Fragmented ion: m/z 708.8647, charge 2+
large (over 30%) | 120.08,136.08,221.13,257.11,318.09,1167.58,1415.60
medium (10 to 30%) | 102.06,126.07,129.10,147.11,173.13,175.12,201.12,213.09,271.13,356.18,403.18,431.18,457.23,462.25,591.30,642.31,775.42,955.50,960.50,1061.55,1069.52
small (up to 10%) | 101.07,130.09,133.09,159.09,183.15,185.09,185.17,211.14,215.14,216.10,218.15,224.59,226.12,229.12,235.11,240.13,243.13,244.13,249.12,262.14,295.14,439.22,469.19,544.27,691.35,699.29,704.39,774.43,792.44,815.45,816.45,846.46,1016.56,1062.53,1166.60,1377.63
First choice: [+27.9949]-VEVTNAAIESLDK (good)
Bond coverage: 10 of 12
Neutral mass: 1415.715 Da
Ion assignments: 102.06 is imm E, 129.10 is y1-H2O+, 130.09 is y1-NH3+, 147.11 is y1+, 229.12 is a2+, 244.13 is y2-H2O+, 257.11 is b2+, 262.14 is y2+, 356.18 is b3+, 439.22 is b4-H2O+, 457.23 is b4+, 462.25 is y4+, 591.30 is y5+, 642.31 is b6+, 704.39 is y6+, 775.42 is y7+, 846.46 is y8+, 960.50 is y9+, 1061.55 is y10+

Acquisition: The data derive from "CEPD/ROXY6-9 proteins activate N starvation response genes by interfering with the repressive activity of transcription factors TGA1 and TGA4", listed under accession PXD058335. Material from Arabidopsis thaliana was analysed. Recorded for this sample: strain: Col-0; material: root; treatment: biotin 150 µM, 1 h; extract: streptavidin pull-down of biotinylated proteins. Proteins were cut into peptides with trypsin. MS/MS acquired on Q Exactive HF. The peak lists were processed by MaxQuant, which moves fragments of known charge to their 1+ m/z.